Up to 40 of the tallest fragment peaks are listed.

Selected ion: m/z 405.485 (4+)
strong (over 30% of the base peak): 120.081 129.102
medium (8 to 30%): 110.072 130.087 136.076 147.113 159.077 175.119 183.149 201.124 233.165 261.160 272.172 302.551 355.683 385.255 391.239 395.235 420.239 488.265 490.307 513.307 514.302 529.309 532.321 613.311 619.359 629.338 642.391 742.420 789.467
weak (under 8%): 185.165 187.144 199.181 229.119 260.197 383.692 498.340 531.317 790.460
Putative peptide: KTSLTLDAFLRPEK
P(correct): 0.90
PTMs: none; Formula: C73H123N19O22; Theoretical neutral mass: 1617.9090 Da; Protein: Apolipophorin (GEV33_014302, A0A8J6LD42); Neutral mass: 1617.911 Da
Annotation:
imm(F): 120.081
y1-H2O: 129.102
y5: 642.391
y1: 147.113
y1-NH3: 130.087
y6: 789.467
y8^2: 488.265
y6^2: 395.235
b5-H2O: 513.307
y4: 529.309
b5: 531.317

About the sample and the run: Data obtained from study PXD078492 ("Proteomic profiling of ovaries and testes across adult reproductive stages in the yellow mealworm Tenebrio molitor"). Organism of origin: Tenebrio molitor. Proteins were subjected to digestion with trypsin. Precursors were fragmented using HCD; instrument: Q Exactive HF.